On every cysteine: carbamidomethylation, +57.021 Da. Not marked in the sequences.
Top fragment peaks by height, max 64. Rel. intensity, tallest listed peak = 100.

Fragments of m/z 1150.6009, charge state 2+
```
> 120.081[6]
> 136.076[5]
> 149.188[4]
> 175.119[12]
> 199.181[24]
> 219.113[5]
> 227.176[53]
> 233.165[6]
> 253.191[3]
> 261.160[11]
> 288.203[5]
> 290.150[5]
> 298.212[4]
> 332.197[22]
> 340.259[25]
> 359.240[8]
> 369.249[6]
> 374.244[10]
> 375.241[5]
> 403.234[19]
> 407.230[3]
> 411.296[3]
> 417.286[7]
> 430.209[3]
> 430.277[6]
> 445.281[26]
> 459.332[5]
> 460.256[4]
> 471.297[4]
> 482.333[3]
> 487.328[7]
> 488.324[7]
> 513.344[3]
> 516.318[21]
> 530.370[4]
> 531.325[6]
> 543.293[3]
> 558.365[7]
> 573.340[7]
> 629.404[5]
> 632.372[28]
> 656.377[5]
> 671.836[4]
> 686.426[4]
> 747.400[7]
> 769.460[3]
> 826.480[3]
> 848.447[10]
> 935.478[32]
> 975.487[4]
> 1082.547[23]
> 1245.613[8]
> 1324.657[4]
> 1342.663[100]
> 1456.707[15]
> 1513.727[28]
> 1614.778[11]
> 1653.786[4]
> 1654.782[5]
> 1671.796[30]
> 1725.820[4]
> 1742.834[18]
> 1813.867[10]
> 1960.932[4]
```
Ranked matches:
#1 IIIFAAGTGNPYFSTDTTAALR [confident, 99%]
PTMs: none
Formula: C105H162N26O32
Precursor error: +1.0 ppm
Matched intensity: 87%
Backbone bonds with an ion: 20 of 21
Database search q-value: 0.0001
Source protein: Uridylate kinase (pyrH, A0A857DFY6)
Residues: 128-149
Measured neutral mass: 2299.187 Da
Fragment annotation: 120.081 F immonium, 136.076 Y immonium, 175.119 y1, 199.181 a2, 219.113 internal FA, 227.176 b2, 233.165 internal IF-CO, 261.160 internal IF, 288.203 y2, 290.150 internal FAA, 332.197 internal IFA, 340.259 b3, 359.240 y3, 374.244 internal IIF, 403.234 internal IFAA, 430.277 y4, 445.281 internal IIFA, 459.332 a4, 487.328 b4, 530.370 a5, 531.325 y5, 558.365 b5, 629.404 b6, 632.372 y6, 671.836 y12²⁺, 686.426 b7, 747.400 y7, 769.460 b8-H2O, 826.480 b9-H2O, 848.447 y8, 935.478 y9, 1082.547 y10, 1245.613 y11, 1324.657 y12-H2O, 1342.663 y12, 1456.707 y13, 1513.727 y14, 1614.778 y15, 1653.786 y16-H2O, 1654.782 y16-NH3, 1671.796 y16, 1725.820 y17-NH3, 1742.834 y17, 1813.867 y18, 1960.932 y19

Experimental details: Sample: Dehalobacter restrictus. Enzyme used for proteolysis: trypsin. Data were collected with HCD fragmentation on Orbitrap Exploris 480.